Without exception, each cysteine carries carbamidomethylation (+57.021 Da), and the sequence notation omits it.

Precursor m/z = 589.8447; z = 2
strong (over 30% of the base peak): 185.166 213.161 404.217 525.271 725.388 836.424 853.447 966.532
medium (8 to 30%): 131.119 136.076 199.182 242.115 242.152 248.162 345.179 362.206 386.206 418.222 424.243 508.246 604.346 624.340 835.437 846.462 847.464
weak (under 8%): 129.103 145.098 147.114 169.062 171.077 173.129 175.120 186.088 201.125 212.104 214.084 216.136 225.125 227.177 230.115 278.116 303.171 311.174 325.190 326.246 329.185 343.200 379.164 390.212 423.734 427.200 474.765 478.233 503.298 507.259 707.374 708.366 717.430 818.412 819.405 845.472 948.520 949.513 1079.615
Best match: VLIQTVYNTK
Reliability: 99%
Mods: none
Formula: C54H91N13O16
Calculated mass: 1177.6707 Da
Precursor mass error: +3.5 ppm
Matched intensity: 75%
Bond coverage: 9 of 9
From protein: Basement membrane-specific heparan sulfate proteoglycan core protein (HSPG2, P98160)
Measured neutral mass: 1177.675 Da
Peptide ends: one end was not made by the enzyme
What each peak is: 147.114 is y1, 248.162 is y2, 362.206 is y3, 525.271 is y4, 624.340 is y5, 725.388 is y6, 853.447 is y7, 966.532 is y8, 1079.615 is y9, 213.161 is b2, 326.246 is b3, 129.103 is y1-H2O, 345.179 is y3-NH3, 507.259 is y4-H2O, 508.246 is y4-NH3, 707.374 is y6-H2O, 708.366 is y6-NH3, 835.437 is y7-H2O, 836.424 is y7-NH3, 418.222 is y7-H2O++, 948.520 is y8-H2O, 949.513 is y8-NH3, 474.765 is y8-H2O++, 185.166 is a2, 173.129 is int TV-CO, 199.182 is int LI-CO, 201.125 is int TV, 212.104 is int QT-H2O, 227.177 is int LI, 230.115 is int QT, 242.152 is int IQ, 278.116 is int YN, 311.174 is int QTV-H2O, 325.190 is int IQT-H2O, 329.185 is int QTV, 343.200 is int IQT, 379.164 is int YNT, 478.233 is int TVYN, 136.076 is imm Y

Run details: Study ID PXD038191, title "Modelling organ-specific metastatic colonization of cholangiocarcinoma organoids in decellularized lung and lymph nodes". In terms of species, the sample is from Homo sapiens. Sample details: material: decellularized lung tissue. Cleaved with trypsin. Acquired on Orbitrap Fusion Lumos with HCD.